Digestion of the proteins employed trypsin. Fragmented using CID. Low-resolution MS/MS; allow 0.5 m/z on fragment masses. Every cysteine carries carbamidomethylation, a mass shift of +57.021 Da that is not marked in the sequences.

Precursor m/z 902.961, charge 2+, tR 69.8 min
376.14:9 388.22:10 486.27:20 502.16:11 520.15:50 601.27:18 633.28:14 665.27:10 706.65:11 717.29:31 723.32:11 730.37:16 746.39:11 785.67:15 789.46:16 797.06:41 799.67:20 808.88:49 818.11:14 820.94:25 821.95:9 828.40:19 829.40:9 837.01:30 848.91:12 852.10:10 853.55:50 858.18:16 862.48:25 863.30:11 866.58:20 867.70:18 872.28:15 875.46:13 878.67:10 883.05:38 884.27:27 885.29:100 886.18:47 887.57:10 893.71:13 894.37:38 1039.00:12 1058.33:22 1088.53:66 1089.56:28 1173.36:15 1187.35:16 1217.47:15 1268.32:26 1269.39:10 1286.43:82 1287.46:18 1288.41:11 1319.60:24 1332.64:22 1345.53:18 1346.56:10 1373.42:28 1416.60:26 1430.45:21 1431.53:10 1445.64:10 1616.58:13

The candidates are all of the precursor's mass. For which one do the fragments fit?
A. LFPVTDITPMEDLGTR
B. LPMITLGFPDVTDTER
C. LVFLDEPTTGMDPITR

Select C (LVFLDEPTTGMDPITR).

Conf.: 0.99
Interpreted peaks: [(486.27, "y4"), (601.27, "y5"), (717.29, "b6"), (723.32, "y13++"), (789.46, "y7"), (797.06, "y14++"), (894.37, "prec-H2O++"), (1088.53, "y10"), (1089.56, "y10 iso1"), (1217.47, "y11"), (1319.60, "b12"), (1332.64, "y12"), (1416.60, "b13"), (1445.64, "y13")]